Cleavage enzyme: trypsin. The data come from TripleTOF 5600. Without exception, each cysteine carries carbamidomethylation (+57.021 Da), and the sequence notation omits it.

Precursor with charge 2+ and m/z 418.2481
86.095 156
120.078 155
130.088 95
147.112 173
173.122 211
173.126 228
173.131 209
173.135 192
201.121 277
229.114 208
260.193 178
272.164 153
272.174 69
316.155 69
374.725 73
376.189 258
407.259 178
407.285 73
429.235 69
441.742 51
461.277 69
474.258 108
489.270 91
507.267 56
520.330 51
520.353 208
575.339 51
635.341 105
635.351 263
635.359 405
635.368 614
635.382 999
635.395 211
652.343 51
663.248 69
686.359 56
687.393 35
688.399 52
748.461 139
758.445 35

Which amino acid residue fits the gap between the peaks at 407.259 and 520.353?
Spacing 113.094 -> leucine or isoleucine (L/I), residue mass 113.084.

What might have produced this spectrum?
SLDIFIK (0.99)

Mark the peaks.
147.112 = y1 | 260.193 = y2 | 407.259 = y3 | 520.353 = y4 | 635.382 = y5 | 748.461 = y6 | 201.121 = b2 | 316.155 = b3 | 429.235 = b4 | 130.088 = y1-NH3 | 173.126 = a2 | 376.189 = internal DIF | 489.270 = internal LDIF | 86.095 = imm L/I

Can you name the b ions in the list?
b2, b3 and b4.

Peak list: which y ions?
y1, y2, y3, y4, y5 and y6.

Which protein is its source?
HEAT repeat-containing protein 1 (HEATR1, Q9H583), residues 1081 to 1087.

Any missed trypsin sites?
There are none.